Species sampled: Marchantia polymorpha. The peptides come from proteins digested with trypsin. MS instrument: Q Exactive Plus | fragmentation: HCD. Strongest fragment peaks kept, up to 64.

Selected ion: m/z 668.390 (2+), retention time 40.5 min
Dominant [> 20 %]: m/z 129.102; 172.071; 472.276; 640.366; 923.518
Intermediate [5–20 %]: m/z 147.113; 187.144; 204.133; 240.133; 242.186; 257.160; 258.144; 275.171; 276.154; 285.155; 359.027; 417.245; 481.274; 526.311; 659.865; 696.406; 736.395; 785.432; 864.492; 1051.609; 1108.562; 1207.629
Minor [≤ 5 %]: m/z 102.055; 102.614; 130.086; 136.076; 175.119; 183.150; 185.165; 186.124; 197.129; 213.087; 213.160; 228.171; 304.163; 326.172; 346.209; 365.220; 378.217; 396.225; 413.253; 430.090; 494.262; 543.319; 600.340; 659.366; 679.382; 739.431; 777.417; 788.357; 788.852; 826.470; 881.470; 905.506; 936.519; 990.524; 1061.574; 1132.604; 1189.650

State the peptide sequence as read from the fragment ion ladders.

The precursor, m/z 668.390 with charge state 2+, has neutral mass 1334.765 Da.

For the y series, read from the C-terminus and start from water plus a proton (19.018):
y1 147.113: +128.095 = K
y2 276.154: +129.041 = E
y4 472.276: +196.122 = a gap that may be P + V (this step gives no order)
y5 543.319: +71.043 = A
y6 640.366: +97.047 = P
y7 739.431: +99.065 = V
y8 826.470: +87.039 = S
y9 923.518: +97.048 = P
y10 1051.609: +128.091 = K
What remains between the final y ion and the whole peptide (MH+)? 284.16 = a gap that may be Q + R (this step gives no order)

b ladder as read from the N-terminus, with a proton (1.007) as the base:
b2 172.071: +171.064 = a gap that may be G + N (this step gives no order)
b3 285.155: +113.084 = L/I
b4 413.253: +128.098 = K
b? 696.406: +283.153 = a gap that this step does not resolve
b? 864.492: +168.086 = a gap that may be A + P (this step gives no order)
b? 1189.650: +325.158 = a gap that this step does not resolve
Delta (MH+ - H2O - last b): 128.11 = K

Combined: [gap 171.064]LKPSVPA[gap 196.122]EK. These steps give only the mass of each gap. Any L could be I.

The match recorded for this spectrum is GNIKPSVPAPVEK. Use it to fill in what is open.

GN weighs 171.064, for the gap of 171.064.
PV weighs 196.121, for the gap of 196.122.
Whole peptide: calculated 1334.756 Da, measured 1334.765.

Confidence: 90%
Ions assigned:
  147.113 y(1)
  276.154 y(2)
  472.276 y(4)
  543.319 y(5)
  640.366 y(6)
  739.431 y(7)
  826.470 y(8)
  923.518 y(9)
  1051.609 y(10)
  526.311 y(10)^2+
  172.071 b(2)
  285.155 b(3)
  413.253 b(4)
  696.406 b(7)
  864.492 b(9)
  481.274 b(10)^2+
  1189.650 b(12)
  129.102 y(1)-H2O
  130.086 y(1)-NH3
  258.144 y(2)-H2O
  905.506 y(9)-H2O
  396.225 b(4)-NH3
  679.382 b(7)-NH3
  257.160 a(3)
  659.865 parent-NH3^2+
  197.129 internal-VP
  242.186 internal-IK
  326.172 internal-PVE
  365.220 internal-VPAP
  494.262 internal-PAPVE
  102.055 imm. E